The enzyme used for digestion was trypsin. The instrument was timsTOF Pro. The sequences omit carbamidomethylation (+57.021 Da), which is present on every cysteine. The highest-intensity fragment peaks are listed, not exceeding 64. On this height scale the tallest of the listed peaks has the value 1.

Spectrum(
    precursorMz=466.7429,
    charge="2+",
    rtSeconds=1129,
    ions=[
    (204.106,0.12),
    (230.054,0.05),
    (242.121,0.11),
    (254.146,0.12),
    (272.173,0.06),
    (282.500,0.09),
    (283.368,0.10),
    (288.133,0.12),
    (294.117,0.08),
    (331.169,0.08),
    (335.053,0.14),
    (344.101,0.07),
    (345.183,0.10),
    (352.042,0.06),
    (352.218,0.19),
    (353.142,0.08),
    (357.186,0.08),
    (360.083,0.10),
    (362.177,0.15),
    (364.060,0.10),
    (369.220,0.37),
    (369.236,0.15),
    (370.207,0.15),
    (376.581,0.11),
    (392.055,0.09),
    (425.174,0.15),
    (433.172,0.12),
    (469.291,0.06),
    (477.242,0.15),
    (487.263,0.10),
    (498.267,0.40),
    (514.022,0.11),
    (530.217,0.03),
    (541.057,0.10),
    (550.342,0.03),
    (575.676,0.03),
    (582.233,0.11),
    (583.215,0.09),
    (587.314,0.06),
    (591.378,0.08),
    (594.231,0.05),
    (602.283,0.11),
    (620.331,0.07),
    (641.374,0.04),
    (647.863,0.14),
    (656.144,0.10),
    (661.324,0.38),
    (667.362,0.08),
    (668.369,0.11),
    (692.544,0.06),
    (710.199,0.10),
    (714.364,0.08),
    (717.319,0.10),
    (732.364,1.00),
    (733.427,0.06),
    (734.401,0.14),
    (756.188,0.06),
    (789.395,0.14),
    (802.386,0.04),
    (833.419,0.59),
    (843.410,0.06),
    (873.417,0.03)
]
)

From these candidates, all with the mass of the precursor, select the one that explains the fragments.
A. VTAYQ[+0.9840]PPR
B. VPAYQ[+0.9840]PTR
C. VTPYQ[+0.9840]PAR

Option A.

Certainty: 99%
Annotation:
mz,ion
732.364,y6
833.419,y7
498.267,y4
661.324,b6
369.220,y3
254.146,b3-H2O
331.169,y5++
272.173,y2